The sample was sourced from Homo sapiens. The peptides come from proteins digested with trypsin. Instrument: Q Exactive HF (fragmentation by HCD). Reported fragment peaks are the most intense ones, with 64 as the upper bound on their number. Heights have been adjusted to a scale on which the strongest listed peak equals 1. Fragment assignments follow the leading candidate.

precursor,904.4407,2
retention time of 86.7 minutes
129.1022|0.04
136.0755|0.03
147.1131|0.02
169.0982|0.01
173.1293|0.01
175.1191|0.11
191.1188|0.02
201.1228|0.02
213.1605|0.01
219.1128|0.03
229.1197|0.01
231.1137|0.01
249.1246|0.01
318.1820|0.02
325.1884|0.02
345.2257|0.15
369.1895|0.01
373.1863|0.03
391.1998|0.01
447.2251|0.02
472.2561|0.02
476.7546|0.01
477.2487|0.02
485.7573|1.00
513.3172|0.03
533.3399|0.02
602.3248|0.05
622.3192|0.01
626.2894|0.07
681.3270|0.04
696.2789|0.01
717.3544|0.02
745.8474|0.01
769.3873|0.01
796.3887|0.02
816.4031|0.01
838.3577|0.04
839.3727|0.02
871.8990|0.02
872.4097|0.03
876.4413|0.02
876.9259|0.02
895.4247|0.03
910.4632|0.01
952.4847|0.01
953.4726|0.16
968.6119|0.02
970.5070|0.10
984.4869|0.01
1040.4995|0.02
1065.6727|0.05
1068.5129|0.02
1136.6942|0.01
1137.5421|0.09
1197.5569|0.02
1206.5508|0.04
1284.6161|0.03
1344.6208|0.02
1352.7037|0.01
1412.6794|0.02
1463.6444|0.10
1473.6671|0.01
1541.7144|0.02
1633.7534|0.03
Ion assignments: 175.1191 (y1), 191.1188 (a2), 201.1228 (internal VE-CO), 219.1128 (b2), 229.1197 (internal VE), 318.1820 (b3), 345.2257 (y3), 369.1895 (internal DPR), 447.2251 (b4), 476.7546 (y9-H2O²⁺), 477.2487 (y9-NH3²⁺), 485.7573 (y9²⁺), 602.3248 (y6), 626.2894 (internal PRDAAD), 681.3270 (y12²⁺), 717.3544 (y7), 745.8474 (y13²⁺), 838.3577 (b7), 895.4247 (parent-H2O²⁺), 953.4726 (y9-NH3), 970.5070 (y9), 1068.5129 (y10-NH3), 1197.5569 (y11-NH3), 1206.5508 (b10), 1344.6208 (y12-NH3), 1463.6444 (b13), 1473.6671 (y13-NH3), 1633.7534 (b15)
Hits:
#1 AFVEFEDPRDAADAVR [high]
Modifications: none; Chemical formula: C79H118N22O27; Monoisotopic mass: 1806.8537 Da; Backbone bonds with an ion: 8 of 15; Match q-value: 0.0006; Taxon: Homo sapiens; Neutral mass: 1806.867 Da; Specificity: one end was not made by the enzyme